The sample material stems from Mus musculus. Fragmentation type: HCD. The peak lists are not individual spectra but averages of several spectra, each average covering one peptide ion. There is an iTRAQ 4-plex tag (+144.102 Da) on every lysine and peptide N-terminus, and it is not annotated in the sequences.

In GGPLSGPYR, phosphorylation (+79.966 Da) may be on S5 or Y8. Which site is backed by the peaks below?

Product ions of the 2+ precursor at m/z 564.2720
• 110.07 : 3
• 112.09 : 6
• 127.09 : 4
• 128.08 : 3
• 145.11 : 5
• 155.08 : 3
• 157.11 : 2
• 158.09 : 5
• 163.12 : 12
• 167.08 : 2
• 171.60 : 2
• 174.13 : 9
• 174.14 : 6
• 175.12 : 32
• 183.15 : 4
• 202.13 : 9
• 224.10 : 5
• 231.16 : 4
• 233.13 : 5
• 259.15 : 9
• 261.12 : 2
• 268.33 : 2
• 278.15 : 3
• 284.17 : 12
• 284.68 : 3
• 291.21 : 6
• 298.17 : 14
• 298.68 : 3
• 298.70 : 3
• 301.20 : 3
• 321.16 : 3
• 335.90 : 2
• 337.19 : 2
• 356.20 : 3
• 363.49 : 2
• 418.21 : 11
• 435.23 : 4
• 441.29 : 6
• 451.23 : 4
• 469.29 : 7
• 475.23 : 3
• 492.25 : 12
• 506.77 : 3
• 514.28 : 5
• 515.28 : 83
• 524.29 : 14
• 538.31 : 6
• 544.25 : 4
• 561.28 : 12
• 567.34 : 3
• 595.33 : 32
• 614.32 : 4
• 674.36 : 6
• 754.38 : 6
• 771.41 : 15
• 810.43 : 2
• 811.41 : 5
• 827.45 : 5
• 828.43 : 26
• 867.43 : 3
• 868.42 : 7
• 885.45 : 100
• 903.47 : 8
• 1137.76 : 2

S5 is the modified position, so the peptide reads GGPLS[Phospho]GPYR. Compatible with y3 at 435.23 and y4 at 492.25: S5. Not compatible: Y8.

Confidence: high
Ions assigned: 112.09 is imm R-NH3 | 127.09 is internal-GP-CO | 145.11 is intact tag | 155.08 is internal-GP | 157.11 is y1-H2O | 158.09 is y1-NH3 | 175.12 is y1 | 202.13 is b1 | 231.16 is a2 | 233.13 is internal-PY-CO | 259.15 is b2 | 261.12 is internal-PY | 321.16 is y2-NH3 | 356.20 is b3 | 418.21 is y3-NH3 | 435.23 is y3 | 441.29 is a4 | 469.29 is b4 | 475.23 is y4-NH3 | 492.25 is y4 | 515.28 is precursor-H3PO4++ | 538.31 is b5-H3PO4 | 561.28 is y5-H3PO4 | 595.33 is b6-H3PO4 | 674.36 is y6-H3PO4 | 771.41 is y7-H3PO4 | 828.43 is y8-H3PO4